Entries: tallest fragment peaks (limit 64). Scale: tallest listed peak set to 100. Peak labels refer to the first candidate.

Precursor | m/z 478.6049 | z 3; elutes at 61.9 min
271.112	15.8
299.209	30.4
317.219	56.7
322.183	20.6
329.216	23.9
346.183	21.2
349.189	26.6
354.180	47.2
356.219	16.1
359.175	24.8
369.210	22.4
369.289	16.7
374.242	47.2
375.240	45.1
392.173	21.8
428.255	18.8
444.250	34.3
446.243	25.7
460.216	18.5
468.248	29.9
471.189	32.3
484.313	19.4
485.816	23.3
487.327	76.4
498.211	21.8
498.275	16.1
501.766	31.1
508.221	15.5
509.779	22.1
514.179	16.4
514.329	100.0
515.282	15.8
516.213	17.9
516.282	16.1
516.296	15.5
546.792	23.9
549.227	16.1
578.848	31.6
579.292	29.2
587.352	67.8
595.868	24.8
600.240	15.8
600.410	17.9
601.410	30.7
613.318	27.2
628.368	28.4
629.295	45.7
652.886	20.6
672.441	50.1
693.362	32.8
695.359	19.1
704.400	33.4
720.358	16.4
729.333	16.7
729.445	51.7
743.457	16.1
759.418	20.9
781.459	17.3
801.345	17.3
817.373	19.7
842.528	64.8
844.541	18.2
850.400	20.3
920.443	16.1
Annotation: 317.22 -> y3; 374.24 -> y4; 487.33 -> y5; 600.41 -> y6; 729.45 -> y7; 842.53 -> y8; 485.82 -> y9²⁺; 514.33 -> y10²⁺; 595.87 -> y11²⁺; 299.21 -> y3-H2O; 356.22 -> y7-H2O²⁺; 587.35 -> y11-NH3²⁺; 817.37 -> b7-NH3; 349.19 -> YGK internal; 428.26 -> GKLE internal; 484.31 -> KLEI internal
Assignment: NEYGKLEILGIGK, probability 99%
Modifications: none
Chemical formula: C65H108N16O20
Monoisotopic mass: 1432.7926 Da
Error: +0.2 ppm
Cleavages seen: 9 of 12
Precursor neutral mass: 1432.793 Da
Order not fixed by the main ion series: N1-E2, I11-K13

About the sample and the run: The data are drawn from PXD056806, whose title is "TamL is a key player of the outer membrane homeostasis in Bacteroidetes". The sample derives from Flavobacterium johnsoniae. Sample conditions: medium: CYE medium. The protease here was trypsin. The measurements were made on timsTOF Pro.